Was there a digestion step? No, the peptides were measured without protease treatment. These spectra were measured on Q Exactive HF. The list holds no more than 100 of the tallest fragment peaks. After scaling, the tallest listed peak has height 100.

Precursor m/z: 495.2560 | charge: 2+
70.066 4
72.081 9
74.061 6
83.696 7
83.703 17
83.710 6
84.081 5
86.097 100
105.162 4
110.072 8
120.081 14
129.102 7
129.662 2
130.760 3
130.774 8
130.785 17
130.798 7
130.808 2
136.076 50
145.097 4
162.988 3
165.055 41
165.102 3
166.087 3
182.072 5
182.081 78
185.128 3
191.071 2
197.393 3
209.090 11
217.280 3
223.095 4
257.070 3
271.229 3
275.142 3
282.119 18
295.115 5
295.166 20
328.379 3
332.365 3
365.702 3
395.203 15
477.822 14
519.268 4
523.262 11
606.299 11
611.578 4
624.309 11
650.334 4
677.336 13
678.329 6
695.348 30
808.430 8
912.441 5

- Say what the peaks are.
  y1 at 182.08; y2 at 295.17; b3 at 282.12; b4 at 395.20; b5 at 523.26; b6 at 624.31; b7 at 695.35; b8 at 808.43; b6-H2O at 606.30; b7-H2O at 677.34; AL internal at 185.13; T immonium at 74.06; L/I immonium at 86.10; H immonium at 110.07; Y immonium at 136.08

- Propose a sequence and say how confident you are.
  SGHIQTALY, near certain

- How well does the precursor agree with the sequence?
  A theoretical m/z of 495.2562 puts the error at -0.4 ppm.

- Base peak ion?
  That's L/I immonium at m/z 86.097, in other words the immonium ion of leucine or isoleucine.

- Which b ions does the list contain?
  b3, b4, b5, b6, b7 and b8.